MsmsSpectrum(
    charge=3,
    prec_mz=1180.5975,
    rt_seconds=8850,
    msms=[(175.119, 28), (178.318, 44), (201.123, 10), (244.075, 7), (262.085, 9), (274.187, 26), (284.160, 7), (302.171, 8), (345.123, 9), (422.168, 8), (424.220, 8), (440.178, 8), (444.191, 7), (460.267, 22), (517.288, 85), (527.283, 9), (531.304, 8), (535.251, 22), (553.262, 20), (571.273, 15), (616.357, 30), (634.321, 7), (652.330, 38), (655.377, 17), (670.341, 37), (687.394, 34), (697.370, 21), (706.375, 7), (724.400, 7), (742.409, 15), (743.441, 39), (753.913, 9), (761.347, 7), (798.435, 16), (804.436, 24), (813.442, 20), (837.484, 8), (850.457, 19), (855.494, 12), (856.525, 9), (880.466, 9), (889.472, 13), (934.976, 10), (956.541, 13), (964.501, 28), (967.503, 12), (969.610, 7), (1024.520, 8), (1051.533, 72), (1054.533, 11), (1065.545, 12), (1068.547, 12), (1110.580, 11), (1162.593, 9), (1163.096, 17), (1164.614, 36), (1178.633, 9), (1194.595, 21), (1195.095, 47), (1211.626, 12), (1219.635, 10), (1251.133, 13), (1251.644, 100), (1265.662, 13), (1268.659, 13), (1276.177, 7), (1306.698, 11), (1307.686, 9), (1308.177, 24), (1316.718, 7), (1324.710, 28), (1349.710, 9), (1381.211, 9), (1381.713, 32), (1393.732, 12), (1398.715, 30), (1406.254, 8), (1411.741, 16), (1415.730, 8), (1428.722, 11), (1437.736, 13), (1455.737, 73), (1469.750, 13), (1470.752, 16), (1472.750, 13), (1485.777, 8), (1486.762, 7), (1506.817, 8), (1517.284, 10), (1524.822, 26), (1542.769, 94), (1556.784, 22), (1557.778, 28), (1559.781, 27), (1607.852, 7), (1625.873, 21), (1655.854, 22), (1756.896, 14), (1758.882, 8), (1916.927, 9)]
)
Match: YTGN[Deamidated]ASALFILPDQDKMEEVEAM[Oxidation]LLPETLKR, probability 0.45; else YTGNASALFILPDQDKMEEVEAM[Oxidation]LLPETLKR at M+1, probability 0.40; else YTGNASALFILPDQ[Deamidated]DKMEEVEAM[Oxidation]LLPETLKR, probability 0.05
Organism: Homo sapiens
Neutral mass: 3538.771 Da
Peak labels (first sequence): y1 = 175.119 | y6 = 743.441 | b8-H2O = 761.347 | y7 = 856.525 | y8 = 969.610 | y17(2+) = 1024.520 | y20-CH4SO(2+) = 1162.593 | y20-CH4SO(2+) iso1 = 1163.096 | y20(2+) = 1194.595 | y20(2+) iso1 = 1195.095 | y21(2+) = 1251.133 | y22(2+) = 1307.686 | y22(2+) iso1 = 1308.177 | y11 = 1316.718 | y23(2+) = 1381.211 | y14-H2O = 1655.854

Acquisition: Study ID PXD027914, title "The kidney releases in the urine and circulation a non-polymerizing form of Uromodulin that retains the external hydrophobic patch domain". The analysed material came from Homo sapiens. Sample conditions: method: Orbitrap Fusion Lumos, trypsin digest, EThcD. Peptides were produced with trypsin as the protease. Fragmented using HCD.